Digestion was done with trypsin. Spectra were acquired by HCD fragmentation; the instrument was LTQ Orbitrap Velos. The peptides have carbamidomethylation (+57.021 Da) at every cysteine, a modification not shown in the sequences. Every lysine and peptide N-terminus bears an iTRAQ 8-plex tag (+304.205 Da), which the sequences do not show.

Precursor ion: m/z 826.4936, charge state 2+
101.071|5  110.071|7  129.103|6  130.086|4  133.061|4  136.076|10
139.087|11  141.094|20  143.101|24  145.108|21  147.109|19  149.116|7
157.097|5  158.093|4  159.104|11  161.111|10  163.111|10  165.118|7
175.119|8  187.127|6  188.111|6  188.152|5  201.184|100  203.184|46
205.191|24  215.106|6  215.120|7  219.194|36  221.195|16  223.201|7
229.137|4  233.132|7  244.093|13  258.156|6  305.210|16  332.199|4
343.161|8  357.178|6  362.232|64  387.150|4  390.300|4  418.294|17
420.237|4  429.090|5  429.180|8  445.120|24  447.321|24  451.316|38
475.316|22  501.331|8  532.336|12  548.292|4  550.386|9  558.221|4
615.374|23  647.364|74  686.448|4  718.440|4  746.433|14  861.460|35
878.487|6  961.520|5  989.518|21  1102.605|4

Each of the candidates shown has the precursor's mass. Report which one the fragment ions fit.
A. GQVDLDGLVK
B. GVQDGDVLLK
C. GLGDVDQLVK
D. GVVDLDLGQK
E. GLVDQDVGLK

Best fit: C
Matched b and y fragment ions: 6 for A, 3 for B, 10 for C, 2 for D and 3 for E.

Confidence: secure
Fragment ions: Imm-Q at 101.07; intact tag at 305.21; internal VDQ at 343.16; internal DQL at 357.18; b1 at 362.23; internal GDVD at 387.15; a2 at 447.32; y1 at 451.32; b2 at 475.32; b3 at 532.34; y2 at 550.39; b4 at 647.36; a5 at 718.44; b5 at 746.43; b6 at 861.46; a7 at 961.52; b7 at 989.52; b8 at 1102.61